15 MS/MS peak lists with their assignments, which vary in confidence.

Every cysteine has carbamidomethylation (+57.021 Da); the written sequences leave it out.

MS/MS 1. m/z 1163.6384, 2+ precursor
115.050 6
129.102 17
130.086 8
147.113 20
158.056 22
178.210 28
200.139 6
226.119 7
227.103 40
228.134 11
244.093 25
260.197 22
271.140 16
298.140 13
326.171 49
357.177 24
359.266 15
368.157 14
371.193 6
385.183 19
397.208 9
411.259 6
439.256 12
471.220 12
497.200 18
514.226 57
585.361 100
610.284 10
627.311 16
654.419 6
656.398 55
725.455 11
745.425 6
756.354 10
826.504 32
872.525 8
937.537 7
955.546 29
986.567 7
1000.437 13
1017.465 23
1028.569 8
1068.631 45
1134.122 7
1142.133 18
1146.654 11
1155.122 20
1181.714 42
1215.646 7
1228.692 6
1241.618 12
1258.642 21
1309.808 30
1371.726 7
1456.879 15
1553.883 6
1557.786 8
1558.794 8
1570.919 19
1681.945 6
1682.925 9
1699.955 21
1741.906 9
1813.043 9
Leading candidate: [Acetyl]-N[Deamidated]LNELENFKILEGIAPEVLK (good, 95%); or [Acetyl]-NLN[Deamidated]ELENFKILEGIAPEVLK (speculative, 5%)
Positional isomers that this scan does not fully resolve.
Formula: C106H172N24O34 | Precursor mass error: +6.6 ppm | Cleavages seen: 16 of 19
Assigned peaks, taking the likeliest candidate: 147.11 = y1, 260.20 = y2, 359.27 = y3, 585.36 = y5, 656.40 = y6, 826.50 = y8, 955.55 = y9, 1068.63 = y10, 1181.71 = y11, 1309.81 = y12, 1456.88 = y13, 1570.92 = y14, 1699.96 = y15, 1813.04 = y16, 1028.57 = y18++, 1258.64 = b10, 1371.73 = b11, 1557.79 = b13, 1741.91 = b15, 129.10 = y1-H2O, 130.09 = y1-NH3, 937.54 = y9-H2O, 1553.88 = y14-NH3, 1681.95 = y15-H2O, 1682.93 = y15-NH3, 1000.44 = b8-NH3, 1241.62 = b10-NH3, 357.18 = a3, 1155.12 = precursor-NH3++, 200.14 = internal LN-CO, 227.10 = internal PE, 228.13 = internal LN, 244.09 = internal NE, 298.14 = internal APE, 326.17 = internal PEV, 371.19 = internal EGIA, 397.21 = internal APEV, 439.26 = internal PEVL, 1558.79 = b13 M+1

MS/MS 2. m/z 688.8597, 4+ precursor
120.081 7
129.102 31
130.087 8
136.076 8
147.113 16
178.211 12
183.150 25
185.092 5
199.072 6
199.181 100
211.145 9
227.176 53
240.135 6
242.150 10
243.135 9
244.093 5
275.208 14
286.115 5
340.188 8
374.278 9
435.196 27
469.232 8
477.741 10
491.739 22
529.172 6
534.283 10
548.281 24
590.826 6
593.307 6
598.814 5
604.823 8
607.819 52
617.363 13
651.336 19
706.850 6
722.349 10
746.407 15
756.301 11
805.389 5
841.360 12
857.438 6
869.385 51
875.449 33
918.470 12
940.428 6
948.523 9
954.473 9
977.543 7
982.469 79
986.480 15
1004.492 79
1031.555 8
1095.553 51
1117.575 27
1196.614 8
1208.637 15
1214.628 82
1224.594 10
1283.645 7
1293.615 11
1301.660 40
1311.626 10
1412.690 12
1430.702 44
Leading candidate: ILLQVHDEM[Oxidation]LIESPIEEENEVKK isolated at M+1 (firm, 99%)
Formula: C120H199N29O42S | Cleavages seen: 15 of 22
Assigned peaks: 147.11 = y1, 275.21 = y2, 374.28 = y3, 617.36 = y5, 746.41 = y6, 875.45 = y7, 1004.49 = y8, 1117.58 = y9, 1214.63 = y10, 607.82 = y10++, 1301.66 = y11, 651.34 = y11++, 1430.70 = y12, 227.18 = b2, 948.52 = b8, 1095.55 = b9, 548.28 = b9++, 1208.64 = b10, 604.82 = b10++, 129.10 = y1-H2O, 130.09 = y1-NH3, 857.44 = y7-H2O, 986.48 = y8-H2O, 1196.61 = y10-H2O, 598.81 = y10-H2O++, 1283.65 = y11-H2O, 1412.69 = y12-H2O, 706.85 = y12-H2O++, 1031.56 = b9-CH4SO, 199.18 = a2, 183.15 = internal PI-CO, 185.09 = internal SP, 211.15 = internal PI, 242.15 = internal LQ, 243.14 = internal IE, 244.09 = internal EN, 340.19 = internal PIE, 469.23 = internal PIEE, 529.17 = internal HDEM[Oxidation]

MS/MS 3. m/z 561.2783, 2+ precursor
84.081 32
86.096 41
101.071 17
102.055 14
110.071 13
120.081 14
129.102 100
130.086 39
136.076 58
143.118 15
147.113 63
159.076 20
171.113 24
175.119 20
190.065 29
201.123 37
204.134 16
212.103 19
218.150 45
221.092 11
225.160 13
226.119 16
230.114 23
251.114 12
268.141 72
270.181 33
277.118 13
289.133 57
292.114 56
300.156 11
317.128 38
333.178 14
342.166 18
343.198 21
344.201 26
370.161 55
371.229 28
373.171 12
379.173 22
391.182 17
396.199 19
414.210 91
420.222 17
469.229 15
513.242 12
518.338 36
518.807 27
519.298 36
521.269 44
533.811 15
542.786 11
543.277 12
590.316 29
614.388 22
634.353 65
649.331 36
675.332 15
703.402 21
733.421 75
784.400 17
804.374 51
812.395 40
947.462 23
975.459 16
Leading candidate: none found

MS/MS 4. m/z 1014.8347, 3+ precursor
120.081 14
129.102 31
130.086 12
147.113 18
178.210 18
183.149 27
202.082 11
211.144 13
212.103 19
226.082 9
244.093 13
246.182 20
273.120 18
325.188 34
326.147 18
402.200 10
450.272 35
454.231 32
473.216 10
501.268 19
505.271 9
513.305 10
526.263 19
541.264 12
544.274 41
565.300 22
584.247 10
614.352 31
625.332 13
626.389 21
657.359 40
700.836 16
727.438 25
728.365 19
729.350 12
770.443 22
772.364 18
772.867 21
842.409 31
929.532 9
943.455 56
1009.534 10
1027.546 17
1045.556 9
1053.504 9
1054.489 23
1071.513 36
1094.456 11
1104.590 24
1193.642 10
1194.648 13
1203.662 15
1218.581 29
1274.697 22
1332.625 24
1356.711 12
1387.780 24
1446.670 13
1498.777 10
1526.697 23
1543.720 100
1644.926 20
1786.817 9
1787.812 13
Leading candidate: none found

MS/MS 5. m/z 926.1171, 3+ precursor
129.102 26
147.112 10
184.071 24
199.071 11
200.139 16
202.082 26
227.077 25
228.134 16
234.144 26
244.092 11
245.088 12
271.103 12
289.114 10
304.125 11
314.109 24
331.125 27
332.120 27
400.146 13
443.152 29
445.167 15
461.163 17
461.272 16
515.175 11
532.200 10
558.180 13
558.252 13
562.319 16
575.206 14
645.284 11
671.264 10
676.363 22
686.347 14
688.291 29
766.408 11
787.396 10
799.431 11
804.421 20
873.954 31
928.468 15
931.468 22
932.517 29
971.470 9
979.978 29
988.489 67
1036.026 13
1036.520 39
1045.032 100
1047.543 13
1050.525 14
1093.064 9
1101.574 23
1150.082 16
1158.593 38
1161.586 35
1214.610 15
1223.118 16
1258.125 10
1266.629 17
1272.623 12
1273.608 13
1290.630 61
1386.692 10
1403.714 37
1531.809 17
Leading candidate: [Acetyl]-SN[Deamidated]SENILNDSQKIENDKQNTNLSK (firm, 99%)
Formula: C112H186N34O48 | Precursor mass error: +4.9 ppm | Cleavages seen: 20 of 23
Assigned peaks: 147.11 = y1, 234.14 = y2, 461.27 = y4, 562.32 = y5, 676.36 = y6, 804.42 = y7, 932.52 = y8, 1047.54 = y9, 1161.59 = y10, 1290.63 = y11, 1403.71 = y12, 1531.81 = y13, 766.41 = y13++, 873.95 = y15++, 931.47 = y16++, 988.49 = y17++, 1045.03 = y18++, 1101.57 = y19++, 1158.59 = y20++, 1223.12 = y21++, 1266.63 = y22++, 129.10 = y1-H2O, 787.40 = y7-NH3, 1272.62 = y11-H2O, 1273.61 = y11-NH3, 1386.69 = y12-NH3, 979.98 = y17-NH3++, 1036.03 = y18-H2O++, 1036.52 = y18-NH3++, 1093.06 = y19-NH3++, 1150.08 = y20-NH3++, 1214.61 = y21-NH3++, 1258.13 = y22-NH3++, 200.14 = internal NI-CO, 228.13 = internal NI, 244.09 = internal EN, 331.13 = internal SEN, 445.17 = internal NDSQ

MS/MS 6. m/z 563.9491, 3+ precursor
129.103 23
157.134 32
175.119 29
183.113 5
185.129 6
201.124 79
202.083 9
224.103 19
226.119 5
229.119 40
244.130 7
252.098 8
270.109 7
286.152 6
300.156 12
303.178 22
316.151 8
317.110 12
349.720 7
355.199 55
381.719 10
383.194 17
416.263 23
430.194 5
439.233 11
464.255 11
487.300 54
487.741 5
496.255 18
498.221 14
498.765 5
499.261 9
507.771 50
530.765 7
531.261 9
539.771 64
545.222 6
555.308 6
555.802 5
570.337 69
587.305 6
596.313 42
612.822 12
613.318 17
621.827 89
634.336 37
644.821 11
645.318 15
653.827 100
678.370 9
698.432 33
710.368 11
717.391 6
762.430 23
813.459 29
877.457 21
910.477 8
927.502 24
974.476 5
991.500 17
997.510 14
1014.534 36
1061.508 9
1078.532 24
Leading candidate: [Glu->pyro-Glu]-ESAIDLSNDKM[Oxidation]ALQR isolated at M+1 (firm, 99%)
Formula: C69H117N21O26S | Cleavages seen: 12 of 14
Assigned peaks: 175.12 = y1, 303.18 = y2, 416.26 = y3, 487.30 = y4, 634.34 = y5, 762.43 = y6, 381.72 = y6++, 877.46 = y7, 439.23 = y7++, 991.50 = y8, 496.26 = y8++, 1078.53 = y9, 539.77 = y9++, 596.31 = y10++, 653.83 = y11++, 710.37 = y12++, 270.11 = b3, 383.19 = b4, 498.22 = b5, 286.15 = y2-NH3, 570.34 = y5-CH4SO, 698.43 = y6-CH4SO, 349.72 = y6-CH4SO++, 813.46 = y7-CH4SO, 927.50 = y8-CH4SO, 974.48 = y8-NH3, 464.26 = y8-CH4SO++, 487.74 = y8-NH3++, 1014.53 = y9-CH4SO, 1061.51 = y9-NH3, 507.77 = y9-CH4SO++, 530.77 = y9-H2O++, 531.26 = y9-NH3++, 587.31 = y10-H2O++, 621.83 = y11-CH4SO++, 644.82 = y11-H2O++, 645.32 = y11-NH3++, 678.37 = y12-CH4SO++, 252.10 = b3-H2O, 355.20 = a4, 157.13 = internal AI-CO, 183.11 = internal LS-H2O, 185.13 = internal AI, 201.12 = internal LS, 202.08 = internal SN, 229.12 = internal ID, 244.13 = internal DK, 300.16 = internal AID, 316.15 = internal DLS, 317.11 = internal SND, 430.19 = internal DLSN

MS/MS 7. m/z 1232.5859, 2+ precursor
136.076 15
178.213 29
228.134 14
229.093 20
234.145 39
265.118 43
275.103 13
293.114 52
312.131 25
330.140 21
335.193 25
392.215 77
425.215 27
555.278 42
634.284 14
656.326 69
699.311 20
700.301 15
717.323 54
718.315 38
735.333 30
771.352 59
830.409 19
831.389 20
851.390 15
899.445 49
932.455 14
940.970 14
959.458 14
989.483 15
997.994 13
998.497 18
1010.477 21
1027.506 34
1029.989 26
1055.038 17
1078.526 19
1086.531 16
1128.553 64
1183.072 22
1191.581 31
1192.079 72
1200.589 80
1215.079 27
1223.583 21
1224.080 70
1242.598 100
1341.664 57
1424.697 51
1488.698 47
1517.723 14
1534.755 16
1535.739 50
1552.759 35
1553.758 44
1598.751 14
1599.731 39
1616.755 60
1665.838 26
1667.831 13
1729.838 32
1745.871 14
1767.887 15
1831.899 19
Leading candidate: EYINNTIQM[Oxidation]VNTQKDTYGTSK (firm, 99%)
Formula: C104H166N28O39S | Precursor mass error: -0.6 ppm | Cleavages seen: 17 of 20
Assigned peaks: 234.15 = y2, 335.19 = y3, 392.22 = y4, 555.28 = y5, 656.33 = y6, 771.35 = y7, 899.45 = y8, 1027.51 = y9, 1128.55 = y10, 1242.60 = y11, 1341.66 = y12, 1488.70 = y13, 1616.76 = y14, 1729.84 = y15, 1029.99 = y18++, 1086.53 = y19++, 293.11 = b2, 634.28 = b5, 735.33 = b6, 1010.48 = y9-NH3, 1424.70 = y13-CH4SO, 1552.76 = y14-CH4SO, 1598.75 = y14-H2O, 1599.73 = y14-NH3, 1665.84 = y15-CH4SO, 997.99 = y18-CH4SO++, 275.10 = b2-H2O, 717.32 = b6-H2O, 830.41 = b7-H2O, 831.39 = b7-NH3, 265.12 = a2, 1200.59 = precursor-CH4SO++, 1223.58 = precursor-H2O++, 1224.08 = precursor-NH3++, 228.13 = internal IN, 229.09 = internal NN, 312.13 = internal NNT-H2O, 330.14 = internal NNT, 136.08 = Y immonium, 718.32 = b6-H2O M+1, 998.50 = y18-CH4SO++ M+1, 1553.76 = y14-CH4SO M+1

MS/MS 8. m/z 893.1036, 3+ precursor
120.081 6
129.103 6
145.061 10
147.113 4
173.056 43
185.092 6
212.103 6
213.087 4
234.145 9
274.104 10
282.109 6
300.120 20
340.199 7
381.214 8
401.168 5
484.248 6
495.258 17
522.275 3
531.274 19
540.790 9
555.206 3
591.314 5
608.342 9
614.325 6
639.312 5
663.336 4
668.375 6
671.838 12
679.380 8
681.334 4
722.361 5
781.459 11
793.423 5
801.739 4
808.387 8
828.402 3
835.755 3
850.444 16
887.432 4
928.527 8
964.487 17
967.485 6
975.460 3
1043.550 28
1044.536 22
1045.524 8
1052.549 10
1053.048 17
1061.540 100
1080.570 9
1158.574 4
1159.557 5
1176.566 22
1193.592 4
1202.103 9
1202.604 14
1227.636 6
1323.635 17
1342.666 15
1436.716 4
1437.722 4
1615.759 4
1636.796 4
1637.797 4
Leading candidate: no peptide assigned

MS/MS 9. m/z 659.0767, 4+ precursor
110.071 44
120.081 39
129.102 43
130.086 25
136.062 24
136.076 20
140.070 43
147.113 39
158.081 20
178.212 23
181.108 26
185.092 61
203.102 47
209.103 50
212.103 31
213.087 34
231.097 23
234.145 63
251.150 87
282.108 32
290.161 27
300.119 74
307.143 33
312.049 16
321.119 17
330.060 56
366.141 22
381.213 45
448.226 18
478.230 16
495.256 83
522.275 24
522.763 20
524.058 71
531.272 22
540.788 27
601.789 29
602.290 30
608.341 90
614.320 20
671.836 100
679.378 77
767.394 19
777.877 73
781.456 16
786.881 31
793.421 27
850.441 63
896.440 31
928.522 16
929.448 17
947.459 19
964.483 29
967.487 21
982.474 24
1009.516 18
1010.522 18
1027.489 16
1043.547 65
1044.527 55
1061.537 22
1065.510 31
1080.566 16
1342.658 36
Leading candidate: no confident match

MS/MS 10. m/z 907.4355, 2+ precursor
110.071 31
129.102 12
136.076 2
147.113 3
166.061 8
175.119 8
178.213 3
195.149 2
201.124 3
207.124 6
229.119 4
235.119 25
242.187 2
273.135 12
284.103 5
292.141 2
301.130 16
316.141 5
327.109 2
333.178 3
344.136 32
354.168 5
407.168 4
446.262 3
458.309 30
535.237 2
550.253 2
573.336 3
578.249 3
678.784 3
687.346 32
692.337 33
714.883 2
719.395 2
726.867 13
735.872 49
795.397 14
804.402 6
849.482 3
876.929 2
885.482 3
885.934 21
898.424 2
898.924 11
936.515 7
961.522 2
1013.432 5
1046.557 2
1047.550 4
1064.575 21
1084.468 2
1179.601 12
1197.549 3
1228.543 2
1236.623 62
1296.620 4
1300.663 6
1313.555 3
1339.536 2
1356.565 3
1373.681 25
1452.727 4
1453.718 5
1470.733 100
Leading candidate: [Acetyl]-YHPHGDQSIYDALVR isolated at M+1 (firm, 99%)
Formula: C81H117N23O25 | Cleavages seen: 11 of 14
Assigned peaks: 175.12 = y1, 458.31 = y4, 573.34 = y5, 849.48 = y7, 936.52 = y8, 1064.58 = y9, 1179.60 = y10, 1236.62 = y11, 1373.68 = y12, 687.35 = y12++, 1470.73 = y13, 735.87 = y13++, 804.40 = y14++, 1046.56 = y9-H2O, 1047.55 = y9-NH3, 1452.73 = y13-H2O, 1453.72 = y13-NH3, 726.87 = y13-H2O++, 795.40 = y14-H2O++, 898.42 = precursor-NH3++, 201.12 = internal SI, 207.12 = internal HP-CO, 235.12 = internal HP, 292.14 = internal PHG, 407.17 = internal PHGD, 110.07 = H immonium, 136.08 = Y immonium, 898.92 = precursor-NH3++ M+1

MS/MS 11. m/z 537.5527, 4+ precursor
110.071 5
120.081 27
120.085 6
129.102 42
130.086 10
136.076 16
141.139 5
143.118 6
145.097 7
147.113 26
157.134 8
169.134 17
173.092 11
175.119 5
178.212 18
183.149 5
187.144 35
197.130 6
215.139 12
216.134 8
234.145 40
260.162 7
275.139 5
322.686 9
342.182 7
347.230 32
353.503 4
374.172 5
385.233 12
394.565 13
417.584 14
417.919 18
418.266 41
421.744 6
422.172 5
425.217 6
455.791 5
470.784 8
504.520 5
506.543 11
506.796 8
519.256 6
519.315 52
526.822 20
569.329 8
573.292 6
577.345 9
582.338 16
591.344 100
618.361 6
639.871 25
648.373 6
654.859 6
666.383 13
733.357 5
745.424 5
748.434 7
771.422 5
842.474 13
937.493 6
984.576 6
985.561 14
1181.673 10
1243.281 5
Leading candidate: unidentified

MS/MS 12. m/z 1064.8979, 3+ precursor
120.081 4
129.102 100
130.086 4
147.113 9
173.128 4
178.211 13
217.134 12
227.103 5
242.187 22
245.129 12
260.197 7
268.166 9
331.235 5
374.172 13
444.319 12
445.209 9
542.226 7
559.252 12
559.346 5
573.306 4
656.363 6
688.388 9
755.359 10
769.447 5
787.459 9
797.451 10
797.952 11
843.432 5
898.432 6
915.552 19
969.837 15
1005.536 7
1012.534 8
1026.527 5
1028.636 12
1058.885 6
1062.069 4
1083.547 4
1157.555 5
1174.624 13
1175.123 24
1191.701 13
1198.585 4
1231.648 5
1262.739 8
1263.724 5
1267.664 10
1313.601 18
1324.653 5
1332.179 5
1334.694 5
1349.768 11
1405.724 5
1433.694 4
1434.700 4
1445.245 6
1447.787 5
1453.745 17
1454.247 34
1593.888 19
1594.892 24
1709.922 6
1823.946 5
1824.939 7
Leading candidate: no confident match

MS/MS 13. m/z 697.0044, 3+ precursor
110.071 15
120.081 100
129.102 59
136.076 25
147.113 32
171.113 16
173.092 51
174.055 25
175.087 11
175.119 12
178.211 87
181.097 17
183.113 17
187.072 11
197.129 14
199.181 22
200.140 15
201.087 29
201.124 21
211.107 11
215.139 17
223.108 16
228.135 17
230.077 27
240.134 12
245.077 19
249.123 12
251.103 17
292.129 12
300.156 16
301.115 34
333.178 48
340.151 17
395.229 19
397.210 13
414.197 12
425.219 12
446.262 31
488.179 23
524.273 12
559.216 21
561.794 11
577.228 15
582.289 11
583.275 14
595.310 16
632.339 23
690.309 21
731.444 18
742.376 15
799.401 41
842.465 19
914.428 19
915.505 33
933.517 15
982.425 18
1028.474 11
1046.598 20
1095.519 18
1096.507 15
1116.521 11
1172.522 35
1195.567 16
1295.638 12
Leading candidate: EFNDAILIGSNN[Deamidated]GFAEFTK isolated at M+1 (firm, 98%)
Formula: C94H138N22O32 | Cleavages seen: 11 of 18
Assigned peaks: 147.11 = y1, 395.23 = y3, 524.27 = y4, 595.31 = y5, 742.38 = y6, 799.40 = y7, 914.43 = y8, 1028.47 = y9, 1172.52 = y11, 577.23 = b5, 690.31 = b6, 129.10 = y1-H2O, 488.18 = b4-H2O, 559.22 = b5-H2O, 249.12 = a2, 300.16 = internal DAI, 301.12 = internal NDA, 414.20 = internal NDAI, 120.08 = F immonium

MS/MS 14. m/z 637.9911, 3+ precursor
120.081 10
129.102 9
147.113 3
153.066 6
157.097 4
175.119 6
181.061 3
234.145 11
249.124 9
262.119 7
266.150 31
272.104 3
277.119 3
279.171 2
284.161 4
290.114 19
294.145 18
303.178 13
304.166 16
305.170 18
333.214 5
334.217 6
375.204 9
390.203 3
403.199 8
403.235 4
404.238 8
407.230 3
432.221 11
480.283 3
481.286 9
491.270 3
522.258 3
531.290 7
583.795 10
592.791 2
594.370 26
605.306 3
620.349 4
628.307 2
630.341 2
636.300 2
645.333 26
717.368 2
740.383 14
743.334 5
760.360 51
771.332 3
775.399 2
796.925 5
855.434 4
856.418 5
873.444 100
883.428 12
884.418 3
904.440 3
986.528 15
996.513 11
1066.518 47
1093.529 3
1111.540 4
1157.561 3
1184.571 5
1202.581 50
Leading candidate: no confident match

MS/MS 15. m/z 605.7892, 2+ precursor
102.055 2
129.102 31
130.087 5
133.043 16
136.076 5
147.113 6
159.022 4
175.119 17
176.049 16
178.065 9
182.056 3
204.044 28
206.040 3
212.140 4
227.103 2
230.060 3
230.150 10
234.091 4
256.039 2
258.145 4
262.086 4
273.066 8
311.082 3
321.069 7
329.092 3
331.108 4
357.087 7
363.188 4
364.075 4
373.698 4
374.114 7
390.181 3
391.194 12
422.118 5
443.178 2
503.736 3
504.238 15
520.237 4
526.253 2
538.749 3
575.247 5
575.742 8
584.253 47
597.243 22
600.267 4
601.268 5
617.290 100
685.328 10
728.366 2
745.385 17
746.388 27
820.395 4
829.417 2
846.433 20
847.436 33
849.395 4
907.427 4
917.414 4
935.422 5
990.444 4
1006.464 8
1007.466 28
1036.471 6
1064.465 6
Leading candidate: no reliable match

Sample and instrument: Taxonomy: Borreliella burgdorferi. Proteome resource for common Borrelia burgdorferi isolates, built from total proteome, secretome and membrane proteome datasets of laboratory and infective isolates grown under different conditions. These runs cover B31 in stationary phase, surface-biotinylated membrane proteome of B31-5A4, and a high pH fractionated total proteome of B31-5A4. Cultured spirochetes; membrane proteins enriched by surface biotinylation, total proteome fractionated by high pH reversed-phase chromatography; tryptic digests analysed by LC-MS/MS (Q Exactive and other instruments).